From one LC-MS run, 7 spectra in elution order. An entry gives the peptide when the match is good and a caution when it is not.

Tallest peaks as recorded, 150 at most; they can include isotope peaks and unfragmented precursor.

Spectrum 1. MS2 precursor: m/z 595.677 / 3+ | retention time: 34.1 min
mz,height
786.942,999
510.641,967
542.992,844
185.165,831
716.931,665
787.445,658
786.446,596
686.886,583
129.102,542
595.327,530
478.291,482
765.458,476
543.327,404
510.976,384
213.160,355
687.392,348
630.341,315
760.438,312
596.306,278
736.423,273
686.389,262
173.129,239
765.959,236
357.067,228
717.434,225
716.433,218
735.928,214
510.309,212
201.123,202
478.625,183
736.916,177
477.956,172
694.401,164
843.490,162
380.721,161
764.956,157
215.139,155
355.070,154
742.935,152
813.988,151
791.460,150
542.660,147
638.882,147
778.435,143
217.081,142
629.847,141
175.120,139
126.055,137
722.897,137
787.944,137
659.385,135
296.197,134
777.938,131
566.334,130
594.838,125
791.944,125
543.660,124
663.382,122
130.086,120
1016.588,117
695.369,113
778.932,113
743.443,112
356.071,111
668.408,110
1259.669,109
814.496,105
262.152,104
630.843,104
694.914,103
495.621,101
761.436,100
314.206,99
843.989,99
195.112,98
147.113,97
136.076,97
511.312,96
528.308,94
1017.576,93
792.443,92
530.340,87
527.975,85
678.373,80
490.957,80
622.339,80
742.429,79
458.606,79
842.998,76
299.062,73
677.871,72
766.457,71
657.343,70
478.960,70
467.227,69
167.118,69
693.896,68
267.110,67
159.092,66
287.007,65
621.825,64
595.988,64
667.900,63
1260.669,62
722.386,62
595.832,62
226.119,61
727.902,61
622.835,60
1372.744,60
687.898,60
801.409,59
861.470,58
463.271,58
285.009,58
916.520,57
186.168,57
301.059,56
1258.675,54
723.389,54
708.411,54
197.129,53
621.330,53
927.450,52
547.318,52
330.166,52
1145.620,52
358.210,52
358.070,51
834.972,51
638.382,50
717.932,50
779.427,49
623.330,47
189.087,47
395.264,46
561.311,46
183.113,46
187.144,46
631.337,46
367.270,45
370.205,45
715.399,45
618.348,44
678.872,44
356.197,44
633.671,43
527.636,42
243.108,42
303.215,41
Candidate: VLTVINQTQ(deam)KENLRK - 0.80; VLTVINQ(deam)TQKENLRK - 0.10; VLTVIN(deam)QTQKENLRK - 0.10
From protein: Large ribosomal subunit protein uL29 (Rpl35, Q6ZWV7) | Protein's organism: Mus musculus | Precursor neutral mass: 1784.009 Da
Identified fragments under the best match: 147.113 -> y1, 303.215 -> y2, 530.340 -> y4, 659.385 -> y5, 916.520 -> y7, 1017.576 -> y8, 1145.620 -> y9, 1259.669 -> y10, 630.341 -> y10(2+), 1372.744 -> y11, 686.886 -> y11(2+), 736.423 -> y12(2+), 786.942 -> y13(2+), 843.490 -> y14(2+), 213.160 -> b2, 314.206 -> b3, 129.102 -> y1-H2O, 130.086 -> y1-NH3, 621.330 -> y10-H2O(2+), 621.825 -> y10-NH3(2+), 677.871 -> y11-H2O(2+), 678.373 -> y11-NH3(2+), 727.902 -> y12-NH3(2+), 777.938 -> y13-H2O(2+), 778.435 -> y13-NH3(2+), 834.972 -> y14-NH3(2+), 296.197 -> b3-H2O, 395.264 -> b4-H2O, 185.165 -> a2, 186.168 -> a2 13C, 630.843 -> y10(2+) 13C, 678.872 -> y11-NH3(2+) 13C, 687.392 -> y11(2+) 13C, 687.898 -> y11(2+) 13C2, 778.932 -> y13-NH3(2+) 13C, 787.445 -> y13(2+) 13C, 787.944 -> y13(2+) 13C2, 843.989 -> y14(2+) 13C, 1260.669 -> y10 13C

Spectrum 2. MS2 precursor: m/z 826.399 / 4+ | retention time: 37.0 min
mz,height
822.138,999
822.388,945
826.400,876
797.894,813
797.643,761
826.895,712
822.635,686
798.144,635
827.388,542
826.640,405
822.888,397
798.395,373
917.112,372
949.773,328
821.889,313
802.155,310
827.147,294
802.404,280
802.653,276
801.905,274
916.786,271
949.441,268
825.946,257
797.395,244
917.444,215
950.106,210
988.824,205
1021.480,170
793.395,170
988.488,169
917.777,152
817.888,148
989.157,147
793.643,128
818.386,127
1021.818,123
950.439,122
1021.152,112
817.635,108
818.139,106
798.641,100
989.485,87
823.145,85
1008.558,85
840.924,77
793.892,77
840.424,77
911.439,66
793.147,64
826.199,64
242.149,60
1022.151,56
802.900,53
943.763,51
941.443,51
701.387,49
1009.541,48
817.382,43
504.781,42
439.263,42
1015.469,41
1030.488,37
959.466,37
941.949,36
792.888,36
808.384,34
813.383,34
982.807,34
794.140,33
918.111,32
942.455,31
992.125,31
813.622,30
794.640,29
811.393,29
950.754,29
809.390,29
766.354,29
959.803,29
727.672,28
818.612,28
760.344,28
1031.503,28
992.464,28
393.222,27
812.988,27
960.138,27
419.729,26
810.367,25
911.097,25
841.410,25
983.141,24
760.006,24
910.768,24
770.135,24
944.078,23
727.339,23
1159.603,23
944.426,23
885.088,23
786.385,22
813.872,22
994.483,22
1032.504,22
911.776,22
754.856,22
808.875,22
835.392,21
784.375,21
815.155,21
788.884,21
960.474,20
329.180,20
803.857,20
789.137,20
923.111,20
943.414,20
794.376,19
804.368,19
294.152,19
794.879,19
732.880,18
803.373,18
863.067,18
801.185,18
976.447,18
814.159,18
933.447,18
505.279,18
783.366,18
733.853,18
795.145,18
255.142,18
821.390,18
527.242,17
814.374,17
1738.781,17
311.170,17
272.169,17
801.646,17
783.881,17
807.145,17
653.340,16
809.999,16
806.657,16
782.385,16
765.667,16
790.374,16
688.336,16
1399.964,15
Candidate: QLSKPLS(ph)ERTNSSDSERSPDLGHSTQIPR - 0.40; QLS(ph)KPLSERTNSSDSERSPDLGHSTQIPR - 0.35; QLSKPLSERTNS(ph)SDSERSPDLGHSTQIPR - 0.10
From protein: Phosphofurin acidic cluster sorting protein 1 (Pacs1, Q8K212) | Protein's organism: Mus musculus | Precursor neutral mass: 3301.567 Da
Identified fragments under the best match: 272.169 -> y2, 701.387 -> y6, 419.729 -> y7(2+), 1008.558 -> y9, 504.781 -> y9(2+), 840.424 -> y15(2+), 941.443 -> y17(2+), 949.441 -> y25(3+), 992.125 -> y26(3+), 1021.152 -> y27(3+), 794.376 -> y28(4+), 242.149 -> b2, 329.180 -> b3, 754.856 -> b13(2+), 727.339 -> b19(3+), 765.667 -> b20(3+), 803.373 -> b21(3+), 822.388 -> b22(3+), 255.142 -> y2-NH3, 976.447 -> y18-NH3(2+), 311.170 -> b3-H2O, 439.263 -> b4-H2O, 817.382 -> b7-NH3, 803.857 -> b14-NH3(2+), 801.905 -> precursor-H3PO4(4+), 821.889 -> precursor-H2O(4+), 822.138 -> precursor-NH3(4+), 826.400 -> precursor(4+), 505.279 -> y9(2+) 13C, 727.672 -> b19(3+) 13C, 802.155 -> precursor-H3PO4(4+) 13C, 802.404 -> precursor-H3PO4(4+) 13C2, 802.653 -> precursor-H3PO4(4+) 13C3, 840.924 -> y15(2+) 13C, 941.949 -> y17(2+) 13C, 942.455 -> y17(2+) 13C2, 949.773 -> y25(3+) 13C, 950.106 -> y25(3+) 13C2, 950.439 -> y25(3+) 13C3, 992.464 -> y26(3+) 13C, 1021.480 -> y27(3+) 13C, 1021.818 -> y27(3+) 13C2, 1022.151 -> y27(3+) 13C3

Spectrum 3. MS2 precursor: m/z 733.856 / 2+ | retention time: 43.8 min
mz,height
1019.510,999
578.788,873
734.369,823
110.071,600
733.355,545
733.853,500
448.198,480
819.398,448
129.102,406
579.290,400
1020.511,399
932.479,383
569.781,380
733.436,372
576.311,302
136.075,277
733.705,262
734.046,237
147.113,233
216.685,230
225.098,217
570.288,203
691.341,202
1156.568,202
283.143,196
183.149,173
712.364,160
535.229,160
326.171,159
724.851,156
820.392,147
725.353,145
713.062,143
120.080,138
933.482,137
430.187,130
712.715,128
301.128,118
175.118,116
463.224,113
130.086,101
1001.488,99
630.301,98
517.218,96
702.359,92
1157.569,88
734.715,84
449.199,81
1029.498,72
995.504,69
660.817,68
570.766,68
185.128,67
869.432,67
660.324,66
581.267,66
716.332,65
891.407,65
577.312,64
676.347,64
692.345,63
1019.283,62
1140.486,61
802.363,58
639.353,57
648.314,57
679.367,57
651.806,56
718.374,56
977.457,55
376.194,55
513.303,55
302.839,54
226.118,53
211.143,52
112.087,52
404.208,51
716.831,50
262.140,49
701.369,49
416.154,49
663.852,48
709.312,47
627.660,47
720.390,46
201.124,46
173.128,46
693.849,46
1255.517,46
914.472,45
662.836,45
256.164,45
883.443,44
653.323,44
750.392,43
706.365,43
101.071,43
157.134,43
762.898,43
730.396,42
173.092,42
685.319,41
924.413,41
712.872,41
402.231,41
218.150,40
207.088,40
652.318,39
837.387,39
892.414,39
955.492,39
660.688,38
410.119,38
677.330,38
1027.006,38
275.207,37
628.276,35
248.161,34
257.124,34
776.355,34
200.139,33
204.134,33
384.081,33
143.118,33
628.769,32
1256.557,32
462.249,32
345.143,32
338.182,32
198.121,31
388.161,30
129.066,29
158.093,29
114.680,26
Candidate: FYHSIQDLSGGSR - 0.99
Elemental formula: C64H95N19O21 | Cleavages seen: 10 of 12 | From protein: Serine/threonine-protein kinase A-Raf (Araf, P04627) | Protein's organism: Mus musculus | Precursor neutral mass: 1465.697 Da | Residues the ladder does not order: G10-S12
Identified fragments: 175.118 -> y1, 376.194 -> y4, 463.224 -> y5, 576.311 -> y6, 691.341 -> y7, 819.398 -> y8, 932.479 -> y9, 1019.510 -> y10, 1156.568 -> y11, 578.788 -> y11(2+), 660.324 -> y12(2+), 448.198 -> b3, 535.229 -> b4, 648.314 -> b5, 891.407 -> b7, 158.093 -> y1-NH3, 802.363 -> y8-NH3, 914.472 -> y9-H2O, 569.781 -> y11-H2O(2+), 651.806 -> y12-NH3(2+), 430.187 -> b3-H2O, 517.218 -> b4-H2O, 630.301 -> b5-H2O, 283.143 -> a2, 724.851 -> precursor-H2O(2+), 733.853 -> precursor(2+), 173.128 -> internal-SI-CO, 201.124 -> internal-SI, 207.088 -> internal-HS-H2O, 225.098 -> internal-HS, 301.128 -> internal-YH, 338.182 -> internal-HSI, 388.161 -> internal-YHS, 101.071 -> immonium Q, 110.071 -> immonium H, 112.087 -> immonium R-NH3, 120.080 -> immonium F, 136.075 -> immonium Y, 449.199 -> b3 13C, 570.288 -> y11-H2O(2+) 13C, 577.312 -> y6 13C, 579.290 -> y11(2+) 13C, 692.345 -> y7 13C, 725.353 -> precursor-H2O(2+) 13C, 892.414 -> b7 13C, 933.482 -> y9 13C, 1020.511 -> y10 13C, 1157.569 -> y11 13C

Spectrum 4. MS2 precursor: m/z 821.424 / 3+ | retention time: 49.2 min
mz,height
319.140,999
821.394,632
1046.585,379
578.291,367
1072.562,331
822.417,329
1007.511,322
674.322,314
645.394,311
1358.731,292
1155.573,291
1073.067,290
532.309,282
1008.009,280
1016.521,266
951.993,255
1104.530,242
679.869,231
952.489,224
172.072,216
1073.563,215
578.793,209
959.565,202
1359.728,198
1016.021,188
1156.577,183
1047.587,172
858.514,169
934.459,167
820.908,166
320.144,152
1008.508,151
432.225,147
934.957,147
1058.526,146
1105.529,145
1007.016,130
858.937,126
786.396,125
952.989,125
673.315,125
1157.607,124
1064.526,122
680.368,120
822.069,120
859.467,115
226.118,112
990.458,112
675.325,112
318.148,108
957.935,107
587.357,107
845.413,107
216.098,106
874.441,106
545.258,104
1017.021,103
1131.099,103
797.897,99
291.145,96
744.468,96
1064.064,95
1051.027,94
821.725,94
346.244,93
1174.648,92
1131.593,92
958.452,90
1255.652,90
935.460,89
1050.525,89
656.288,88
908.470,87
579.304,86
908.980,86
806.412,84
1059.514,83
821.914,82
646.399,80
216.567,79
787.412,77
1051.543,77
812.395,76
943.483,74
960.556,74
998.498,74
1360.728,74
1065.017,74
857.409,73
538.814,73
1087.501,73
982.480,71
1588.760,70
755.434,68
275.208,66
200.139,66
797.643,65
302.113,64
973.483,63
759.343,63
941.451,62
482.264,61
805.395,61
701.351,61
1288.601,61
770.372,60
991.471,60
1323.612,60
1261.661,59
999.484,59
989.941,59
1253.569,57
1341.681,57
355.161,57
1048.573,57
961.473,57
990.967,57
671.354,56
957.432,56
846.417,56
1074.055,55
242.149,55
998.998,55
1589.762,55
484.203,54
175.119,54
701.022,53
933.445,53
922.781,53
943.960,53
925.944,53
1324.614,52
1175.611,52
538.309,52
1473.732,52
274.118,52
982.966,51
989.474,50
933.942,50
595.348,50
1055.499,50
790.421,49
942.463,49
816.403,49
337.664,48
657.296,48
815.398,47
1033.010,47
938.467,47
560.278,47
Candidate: NGFIQSVKDDPSQSTNVLGEAKK - 0.75
Precursor neutral mass: 2461.250 Da
Identified fragments: 275.208 -> y2, 346.244 -> y3, 532.309 -> y5, 645.394 -> y6, 744.468 -> y7, 858.514 -> y8, 959.565 -> y9, 1046.585 -> y10, 1174.648 -> y11, 1261.661 -> y12, 1358.731 -> y13, 679.869 -> y13(2+), 1473.732 -> y14, 1588.760 -> y15, 858.937 -> y16(2+), 908.470 -> y17(2+), 951.993 -> y18(2+), 1016.021 -> y19(2+), 1072.562 -> y20(2+), 172.072 -> b2, 319.140 -> b3, 432.225 -> b4, 560.278 -> b5, 1104.530 -> b10, 1288.601 -> b12, 1157.607 -> y11-NH3, 579.304 -> y11-NH3(2+), 1341.681 -> y13-NH3, 671.354 -> y13-NH3(2+), 943.483 -> y18-NH3(2+), 1007.016 -> y19-H2O(2+), 1007.511 -> y19-NH3(2+), 1064.064 -> y20-NH3(2+), 302.113 -> b3-NH3, 1087.501 -> b10-NH3, 291.145 -> a3, 200.139 -> internal-AK, 216.098 -> internal-QS, 242.149 -> internal-IQ, 320.144 -> b3 13C, 646.399 -> y6 13C, 680.368 -> y13(2+) 13C, 908.980 -> y17(2+) 13C, 952.489 -> y18(2+) 13C, 952.989 -> y18(2+) 13C2, 1008.009 -> y19-NH3(2+) 13C, 1008.508 -> y19-NH3(2+) 13C2, 1016.521 -> y19(2+) 13C, 1017.021 -> y19(2+) 13C2, 1047.587 -> y10 13C, 1073.067 -> y20(2+) 13C, 1073.563 -> y20(2+) 13C2, 1105.529 -> b10 13C, 1359.728 -> y13 13C, 1360.728 -> y13 13C2, 1589.762 -> y15 13C

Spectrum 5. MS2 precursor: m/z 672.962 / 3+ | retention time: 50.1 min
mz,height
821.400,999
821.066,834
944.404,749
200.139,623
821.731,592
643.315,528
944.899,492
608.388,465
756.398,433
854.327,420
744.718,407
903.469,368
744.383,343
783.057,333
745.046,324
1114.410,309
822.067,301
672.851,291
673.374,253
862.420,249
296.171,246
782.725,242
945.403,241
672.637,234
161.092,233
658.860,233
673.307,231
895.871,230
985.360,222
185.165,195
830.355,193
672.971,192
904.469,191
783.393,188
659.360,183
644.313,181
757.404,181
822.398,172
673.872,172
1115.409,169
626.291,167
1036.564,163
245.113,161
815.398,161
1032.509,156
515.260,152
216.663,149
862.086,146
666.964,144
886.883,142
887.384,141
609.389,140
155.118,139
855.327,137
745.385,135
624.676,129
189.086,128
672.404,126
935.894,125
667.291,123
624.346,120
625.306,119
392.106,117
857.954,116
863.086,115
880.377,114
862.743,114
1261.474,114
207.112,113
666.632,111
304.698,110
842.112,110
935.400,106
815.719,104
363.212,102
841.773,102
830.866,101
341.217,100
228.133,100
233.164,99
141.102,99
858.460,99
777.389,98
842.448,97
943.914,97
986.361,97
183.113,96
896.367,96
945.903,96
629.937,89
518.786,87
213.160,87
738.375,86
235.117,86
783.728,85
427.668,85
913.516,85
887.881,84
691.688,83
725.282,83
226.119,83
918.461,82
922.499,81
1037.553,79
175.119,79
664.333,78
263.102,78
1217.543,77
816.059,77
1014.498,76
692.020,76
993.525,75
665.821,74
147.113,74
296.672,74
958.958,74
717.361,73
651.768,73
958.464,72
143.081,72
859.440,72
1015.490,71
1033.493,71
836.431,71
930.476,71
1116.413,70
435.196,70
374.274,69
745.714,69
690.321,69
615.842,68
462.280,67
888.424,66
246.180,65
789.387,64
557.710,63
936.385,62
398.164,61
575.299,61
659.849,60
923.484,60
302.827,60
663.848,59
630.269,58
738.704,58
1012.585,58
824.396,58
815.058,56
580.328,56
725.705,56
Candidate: KPMSQEEMEFIQRGGPE with an aluminium ion in place of three protons (+23.958 Da); the site is not settled - 0.90
Precursor neutral mass: 2015.864 Da
Identified fragments: 245.113 -> y2, 515.260 -> y5, 643.315 -> y6, 756.398 -> y7, 903.469 -> y8, 1032.509 -> y9, 725.282 -> b6, 854.327 -> b7, 427.668 -> b7(2+), 985.360 -> b8, 1114.410 -> b9, 557.710 -> b9(2+), 1261.474 -> b10, 886.883 -> b15(2+), 935.400 -> b16(2+), 625.306 -> y6-H2O, 626.291 -> y6-NH3, 1014.498 -> y9-H2O, 644.313 -> y6 13C, 757.404 -> y7 13C, 855.327 -> b7 13C, 887.384 -> b15(2+) 13C, 887.881 -> b15(2+) 13C2, 904.469 -> y8 13C, 935.894 -> b16(2+) 13C, 986.361 -> b8 13C, 1115.409 -> b9 13C, 1116.413 -> b9 13C2

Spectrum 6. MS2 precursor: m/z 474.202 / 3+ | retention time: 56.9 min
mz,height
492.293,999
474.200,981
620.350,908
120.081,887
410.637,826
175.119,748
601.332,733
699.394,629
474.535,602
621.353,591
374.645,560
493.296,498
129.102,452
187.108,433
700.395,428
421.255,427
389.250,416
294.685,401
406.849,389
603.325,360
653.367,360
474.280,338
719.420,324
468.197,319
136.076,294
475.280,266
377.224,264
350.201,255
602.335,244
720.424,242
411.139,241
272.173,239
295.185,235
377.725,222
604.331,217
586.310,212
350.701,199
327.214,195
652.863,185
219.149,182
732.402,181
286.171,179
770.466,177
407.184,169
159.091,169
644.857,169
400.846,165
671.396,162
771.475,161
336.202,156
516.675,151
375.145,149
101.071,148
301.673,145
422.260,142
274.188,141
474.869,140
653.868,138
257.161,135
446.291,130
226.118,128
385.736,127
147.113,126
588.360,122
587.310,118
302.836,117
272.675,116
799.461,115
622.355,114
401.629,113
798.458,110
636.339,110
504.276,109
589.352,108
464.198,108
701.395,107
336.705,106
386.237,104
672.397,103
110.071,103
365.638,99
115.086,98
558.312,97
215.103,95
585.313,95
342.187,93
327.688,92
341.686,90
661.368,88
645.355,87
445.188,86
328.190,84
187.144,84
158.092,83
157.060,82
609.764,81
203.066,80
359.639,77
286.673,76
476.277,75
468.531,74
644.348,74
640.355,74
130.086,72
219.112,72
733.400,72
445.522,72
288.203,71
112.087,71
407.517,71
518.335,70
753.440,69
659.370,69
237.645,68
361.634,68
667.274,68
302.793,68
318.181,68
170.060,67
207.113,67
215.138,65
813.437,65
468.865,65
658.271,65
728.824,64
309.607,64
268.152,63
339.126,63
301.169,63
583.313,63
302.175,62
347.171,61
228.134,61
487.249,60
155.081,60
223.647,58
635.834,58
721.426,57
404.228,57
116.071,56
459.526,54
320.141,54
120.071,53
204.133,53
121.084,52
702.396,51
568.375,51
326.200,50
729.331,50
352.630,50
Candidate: SDSYTLDPDTLR and a calcium ion in place of two protons (+37.947 Da), position not fixed by the fragments - 0.90
From protein: E3 ubiquitin-protein ligase MYCBP2 (Mycbp2, Q7TPH6) | Protein's organism: Mus musculus | Precursor neutral mass: 1419.584 Da
Identified fragments: 175.119 -> y1, 288.203 -> y2, 389.250 -> y3, 504.276 -> y4, 601.332 -> y5, 301.169 -> y5(2+), 609.764 -> y10(2+), 406.849 -> y10(3+), 667.274 -> y11(2+), 445.188 -> y11(3+), 203.066 -> b2, 158.092 -> y1-NH3, 487.249 -> y4-NH3, 583.313 -> y5-H2O, 658.271 -> y11-H2O(2+), 468.197 -> precursor-H2O(3+), 474.200 -> precursor(3+), 112.087 -> immonium R-NH3, 136.076 -> immonium Y, 407.184 -> y10(3+) 13C, 407.517 -> y10(3+) 13C2, 445.522 -> y11(3+) 13C, 468.531 -> precursor-H2O(3+) 13C, 468.865 -> precursor-H2O(3+) 13C2, 474.535 -> precursor(3+) 13C, 474.869 -> precursor(3+) 13C2, 602.335 -> y5 13C

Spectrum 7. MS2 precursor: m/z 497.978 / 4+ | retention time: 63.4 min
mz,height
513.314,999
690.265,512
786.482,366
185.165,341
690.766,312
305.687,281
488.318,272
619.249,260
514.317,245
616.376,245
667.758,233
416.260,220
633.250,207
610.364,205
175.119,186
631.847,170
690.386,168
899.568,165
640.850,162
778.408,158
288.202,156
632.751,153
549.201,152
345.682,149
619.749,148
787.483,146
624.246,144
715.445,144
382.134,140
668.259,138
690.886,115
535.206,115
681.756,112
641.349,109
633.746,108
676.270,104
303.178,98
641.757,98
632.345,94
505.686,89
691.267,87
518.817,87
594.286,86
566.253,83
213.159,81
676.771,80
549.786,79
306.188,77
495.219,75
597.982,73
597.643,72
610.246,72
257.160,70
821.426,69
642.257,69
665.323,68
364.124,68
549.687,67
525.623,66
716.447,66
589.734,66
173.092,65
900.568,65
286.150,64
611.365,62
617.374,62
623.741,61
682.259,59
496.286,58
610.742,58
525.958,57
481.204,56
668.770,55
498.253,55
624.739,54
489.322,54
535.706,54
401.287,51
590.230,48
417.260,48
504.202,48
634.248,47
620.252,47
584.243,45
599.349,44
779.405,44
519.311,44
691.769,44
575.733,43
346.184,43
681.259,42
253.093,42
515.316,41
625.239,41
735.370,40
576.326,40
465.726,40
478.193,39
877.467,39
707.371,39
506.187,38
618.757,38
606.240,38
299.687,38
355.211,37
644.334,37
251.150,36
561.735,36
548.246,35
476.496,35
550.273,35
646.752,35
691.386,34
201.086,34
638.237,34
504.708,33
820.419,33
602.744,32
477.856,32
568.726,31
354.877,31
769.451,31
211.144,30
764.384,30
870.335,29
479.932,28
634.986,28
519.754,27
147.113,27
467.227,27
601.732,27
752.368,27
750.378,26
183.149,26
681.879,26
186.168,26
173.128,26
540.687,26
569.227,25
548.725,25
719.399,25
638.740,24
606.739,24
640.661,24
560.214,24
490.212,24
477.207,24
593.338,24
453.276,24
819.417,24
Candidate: DQEHFSFPAPANPPLQR plus a calcium ion in place of two protons (+37.947 Da), site not determined - 0.40
Precursor neutral mass: 1987.883 Da
Identified fragments: 175.119 -> y1, 303.178 -> y2, 416.260 -> y3, 513.314 -> y4, 257.160 -> y4(2+), 610.364 -> y5, 305.687 -> y5(2+), 549.201 -> b9(2+), 633.250 -> b11(2+), 690.265 -> b12(2+), 286.150 -> y2-NH3, 496.286 -> y4-NH3, 593.338 -> y5-NH3, 540.687 -> b9-NH3(2+), 624.246 -> b11-H2O(2+), 681.259 -> b12-H2O(2+), 681.756 -> b12-NH3(2+), 306.188 -> y5(2+) 13C, 417.260 -> y3 13C, 514.317 -> y4 13C, 515.316 -> y4 13C2, 611.365 -> y5 13C, 633.746 -> b11(2+) 13C, 634.248 -> b11(2+) 13C2, 682.259 -> b12-NH3(2+) 13C, 690.766 -> b12(2+) 13C, 691.267 -> b12(2+) 13C2, 691.769 -> b12(2+) 13C3

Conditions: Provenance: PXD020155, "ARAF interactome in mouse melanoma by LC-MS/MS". The specimen is from Mus musculus. Digestion enzyme: trypsin. Note that the data were acquired on Q Exactive HF-X with HCD fragmentation.